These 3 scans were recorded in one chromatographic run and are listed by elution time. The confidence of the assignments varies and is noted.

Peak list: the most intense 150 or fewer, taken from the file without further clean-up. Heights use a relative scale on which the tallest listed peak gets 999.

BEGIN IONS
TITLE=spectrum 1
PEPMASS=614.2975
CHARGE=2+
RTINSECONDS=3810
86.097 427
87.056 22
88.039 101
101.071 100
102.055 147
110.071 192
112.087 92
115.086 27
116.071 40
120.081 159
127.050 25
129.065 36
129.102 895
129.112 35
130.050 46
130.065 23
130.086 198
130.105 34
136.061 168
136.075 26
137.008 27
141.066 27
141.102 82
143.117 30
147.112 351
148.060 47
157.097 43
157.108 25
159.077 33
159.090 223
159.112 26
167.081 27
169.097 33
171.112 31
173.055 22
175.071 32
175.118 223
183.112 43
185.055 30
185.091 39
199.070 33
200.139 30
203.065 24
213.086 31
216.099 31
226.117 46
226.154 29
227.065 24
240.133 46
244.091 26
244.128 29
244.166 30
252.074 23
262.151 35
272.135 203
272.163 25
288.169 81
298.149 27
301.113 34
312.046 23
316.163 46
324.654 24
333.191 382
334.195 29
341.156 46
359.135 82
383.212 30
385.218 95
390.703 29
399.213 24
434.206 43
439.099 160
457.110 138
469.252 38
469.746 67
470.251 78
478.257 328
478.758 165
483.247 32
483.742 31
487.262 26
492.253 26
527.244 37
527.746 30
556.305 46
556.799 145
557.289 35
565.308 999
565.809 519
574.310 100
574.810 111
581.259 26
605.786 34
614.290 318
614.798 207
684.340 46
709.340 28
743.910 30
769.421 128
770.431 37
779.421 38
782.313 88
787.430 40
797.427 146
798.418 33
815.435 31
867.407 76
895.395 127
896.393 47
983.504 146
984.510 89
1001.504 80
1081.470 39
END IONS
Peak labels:
y1 +K: 147.112
y2 +W: 333.191
b2 +RD: 272.135
b4 +SK: 487.262
b6 +T(ph)N: 782.313
b7 +I: 895.395
b8 +W: 1081.470
y1-H2O: 129.102
y1-NH3: 130.086
y2-NH3: 316.163
y8-H2O++: 527.244
b3-H2O: 341.156
b4-H2O: 469.252
b6-H3PO4: 684.340
b7-H3PO4: 797.427
b7-H3PO4++: 399.213
b8-H3PO4: 983.504
b8-H3PO4++: 492.253
a1: 129.112
a7: 867.407
parent-H3PO4++: 565.308
parent-NH3++: 605.786
Imm-L/I: 86.097
Imm-N: 87.056
Imm-D: 88.039
Imm-R-NH3: 112.087
Imm-W: 159.090
y2 isotope: 334.195
y8-H2O++ isotope: 527.746
parent-H3PO4++ isotope: 565.809
b7 isotope: 896.393
b8-H3PO4 isotope: 984.510
Plausible peptides:
1) RDSKT(ph)NIWK [low, 55%]
2) RDS(ph)KTNIWK [low, 40%]
Same sequence; the site is what is uncertain.

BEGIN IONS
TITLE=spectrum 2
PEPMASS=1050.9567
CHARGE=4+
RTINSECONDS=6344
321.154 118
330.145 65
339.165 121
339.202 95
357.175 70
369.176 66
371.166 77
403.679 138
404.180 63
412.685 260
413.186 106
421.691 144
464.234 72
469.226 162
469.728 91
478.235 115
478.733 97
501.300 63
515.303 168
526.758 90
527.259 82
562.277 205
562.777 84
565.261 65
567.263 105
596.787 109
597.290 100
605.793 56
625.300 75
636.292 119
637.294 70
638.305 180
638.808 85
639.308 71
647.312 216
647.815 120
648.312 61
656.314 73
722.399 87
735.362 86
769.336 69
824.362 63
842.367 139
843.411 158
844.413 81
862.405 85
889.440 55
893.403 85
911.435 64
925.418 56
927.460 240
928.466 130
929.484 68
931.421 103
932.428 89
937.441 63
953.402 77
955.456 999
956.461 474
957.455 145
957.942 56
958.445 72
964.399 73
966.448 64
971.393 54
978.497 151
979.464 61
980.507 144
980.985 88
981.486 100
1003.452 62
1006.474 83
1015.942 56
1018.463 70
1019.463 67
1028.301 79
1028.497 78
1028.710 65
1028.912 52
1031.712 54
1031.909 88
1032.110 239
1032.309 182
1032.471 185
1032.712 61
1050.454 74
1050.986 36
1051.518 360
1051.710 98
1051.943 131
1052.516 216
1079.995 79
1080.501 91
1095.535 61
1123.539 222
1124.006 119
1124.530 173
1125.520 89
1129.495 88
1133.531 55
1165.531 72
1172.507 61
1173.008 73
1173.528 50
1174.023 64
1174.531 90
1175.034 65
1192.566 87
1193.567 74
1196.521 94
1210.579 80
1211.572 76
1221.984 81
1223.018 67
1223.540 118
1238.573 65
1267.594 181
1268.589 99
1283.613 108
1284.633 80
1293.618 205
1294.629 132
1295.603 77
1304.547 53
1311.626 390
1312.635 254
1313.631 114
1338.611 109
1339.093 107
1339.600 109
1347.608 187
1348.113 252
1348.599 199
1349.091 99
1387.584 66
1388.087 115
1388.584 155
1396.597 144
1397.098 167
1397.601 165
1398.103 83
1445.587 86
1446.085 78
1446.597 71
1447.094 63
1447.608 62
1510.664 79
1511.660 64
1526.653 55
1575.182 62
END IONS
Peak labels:
y4: 515.303
y6 +SS(ph): 769.336
y8 +SD: 971.393
y26++: 1445.587
b5: 567.263
b7++ +SS: 371.166
b8 +T: 842.367
b8++: 421.691
b9 +L: 955.456
b9++: 478.235
b10++ +P: 526.758
b11 +A: 1123.539
b11++: 562.277
b12 +S: 1210.579
b12++: 605.793
b13 +T: 1311.626
b13++: 656.314
y18-H3PO4++: 966.448
y22-H3PO4++: 1172.507
y23-H3PO4++: 1223.018
y24-H3PO4++: 1304.547
y26-H3PO4++: 1396.597
b8-H2O: 824.362
b8-H2O++: 412.685
b9-H2O: 937.441
b9-H2O++: 469.226
b12-H2O: 1192.566
b12-H2O++: 596.787
b13-H2O: 1293.618
b13-H2O++: 647.312
a9: 927.460
internal-PAST: 357.175
b8-H2O++ isotope: 413.186
b9-H2O++ isotope: 469.728
b9++ isotope: 478.733
b10++ isotope: 527.259
b11++ isotope: 562.777
b12-H2O++ isotope: 597.290
b13-H2O++ isotope: 647.815
b13-H2O++ 2nd isotope: 648.312
a9 isotope: 928.466
b9 isotope: 956.461
y22-H3PO4++ isotope: 1173.008
b12-H2O isotope: 1193.567
b12 isotope: 1211.572
b13-H2O isotope: 1294.629
b13 isotope: 1312.635
b13 2nd isotope: 1313.631
y26-H3PO4++ isotope: 1397.098
y26-H3PO4++ 2nd isotope: 1397.601
y26-H3PO4++ 3rd isotope: 1398.103
y26++ isotope: 1446.085
y26++ 2nd isotope: 1446.597
y26++ 3rd isotope: 1447.094
Plausible peptides:
1) SRGEHSSTLPASTPSYTSGTS(ph)PTSLSSLEEDSDSS(ph)PSRR [low, 55%]
2) SRGEHSSTLPASTPSYTS(ph)GTSPTSLSSLEEDSDSS(ph)PSRR [very low, 15%]
3) SRGEHSSTLPASTPSYTSGT(ph)SPTSLSSLEEDSDSS(ph)PSRR [very low, 5%]
4) something else [very low, 25%]
Same sequence; the site is what is uncertain.

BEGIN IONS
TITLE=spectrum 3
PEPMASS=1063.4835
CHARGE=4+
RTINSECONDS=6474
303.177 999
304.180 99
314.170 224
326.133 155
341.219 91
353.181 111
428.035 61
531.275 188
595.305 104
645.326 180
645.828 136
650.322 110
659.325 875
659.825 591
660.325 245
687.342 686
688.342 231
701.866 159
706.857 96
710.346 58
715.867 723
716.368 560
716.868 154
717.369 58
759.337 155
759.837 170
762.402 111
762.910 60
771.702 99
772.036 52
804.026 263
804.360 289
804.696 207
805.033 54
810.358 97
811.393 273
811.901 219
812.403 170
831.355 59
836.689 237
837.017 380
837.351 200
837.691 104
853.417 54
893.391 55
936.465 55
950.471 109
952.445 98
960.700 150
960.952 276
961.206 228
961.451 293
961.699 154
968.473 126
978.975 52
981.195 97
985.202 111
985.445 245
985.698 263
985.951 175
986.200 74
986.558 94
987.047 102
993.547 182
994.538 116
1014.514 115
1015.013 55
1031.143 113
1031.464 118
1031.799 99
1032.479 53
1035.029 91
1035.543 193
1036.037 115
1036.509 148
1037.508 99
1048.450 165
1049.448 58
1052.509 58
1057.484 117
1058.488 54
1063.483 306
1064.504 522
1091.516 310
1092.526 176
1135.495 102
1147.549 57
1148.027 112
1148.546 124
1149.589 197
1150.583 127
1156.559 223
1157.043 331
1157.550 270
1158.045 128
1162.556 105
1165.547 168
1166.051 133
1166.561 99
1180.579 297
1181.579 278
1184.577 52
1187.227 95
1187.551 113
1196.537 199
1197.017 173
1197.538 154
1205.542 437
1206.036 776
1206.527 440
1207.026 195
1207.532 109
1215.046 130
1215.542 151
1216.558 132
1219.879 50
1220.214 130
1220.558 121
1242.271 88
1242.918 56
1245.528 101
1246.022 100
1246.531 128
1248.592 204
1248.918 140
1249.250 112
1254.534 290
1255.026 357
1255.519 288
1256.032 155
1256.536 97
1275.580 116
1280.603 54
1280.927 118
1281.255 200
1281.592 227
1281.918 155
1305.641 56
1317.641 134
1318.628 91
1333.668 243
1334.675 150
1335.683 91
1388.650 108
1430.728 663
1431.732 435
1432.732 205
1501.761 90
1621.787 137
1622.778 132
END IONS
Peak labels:
y2 +QR: 303.177
y6: 687.342
y9 +PPS(ph): 1048.450
y10 +S: 1135.495
y13++ +PER: 759.337
y22++: 1254.534
y22+++: 836.689
y37++++: 985.202
b3 +LEA: 314.170
b6 +PPS: 595.305
y8-H3PO4: 853.417
y9-H3PO4: 950.471
y13-H3PO4++: 710.346
y21-H2O++: 1197.017
y22-H3PO4++: 1205.542
y22-H2O++: 1245.528
b27-H3PO4++: 1318.628
parent++++: 1063.483
internal-APPS: 353.181
y2 isotope: 304.180
y6 isotope: 688.342
y13++ isotope: 759.837
y22+++ isotope: 837.017
y22+++ 2nd isotope: 837.351
y22+++ 3rd isotope: 837.691
y37++++ isotope: 985.445
y37++++ 2nd isotope: 985.698
y37++++ 3rd isotope: 985.951
y9 isotope: 1049.448
y22-H3PO4++ isotope: 1206.036
y22-H3PO4++ 2nd isotope: 1206.527
y22-H3PO4++ 3rd isotope: 1207.026
y22-H2O++ isotope: 1246.022
y22-H2O++ 2nd isotope: 1246.531
y22++ isotope: 1255.026
y22++ 2nd isotope: 1255.519
y22++ 3rd isotope: 1256.032
Plausible peptides:
1) LEAPPSPSLGSGLGTEHLPPQPTESSS(ph)PERSPPS(ph)PATDQR [low, 40%]
2) LEAPPSPSLGSGLGTEHLPPQPTES(ph)SSPERSPPS(ph)PATDQR [very low, 15%]
3) LEAPPSPSLGSGLGTEHLPPQPTESS(ph)SPERSPPS(ph)PATDQR [very low, 10%]
4) LEAPPSPSLGSGLGTEHLPPQPT(ph)ESSSPERSPPS(ph)PATDQR [very low, 10%]
5) something else [very low, 25%]
Same sequence; the site is what is uncertain.

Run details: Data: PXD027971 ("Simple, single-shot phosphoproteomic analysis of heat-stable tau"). Species listed for the study: Macaca mulatta and Rattus norvegicus. Experimental condition: material: dorsolateral prefrontal cortex; time: 25.3 years of age; age group: aged; extract: heat-stable fraction, TiO2 phosphopeptide enrichment. The protein sample was treated with trypsin for digestion. Instrument: Q Exactive.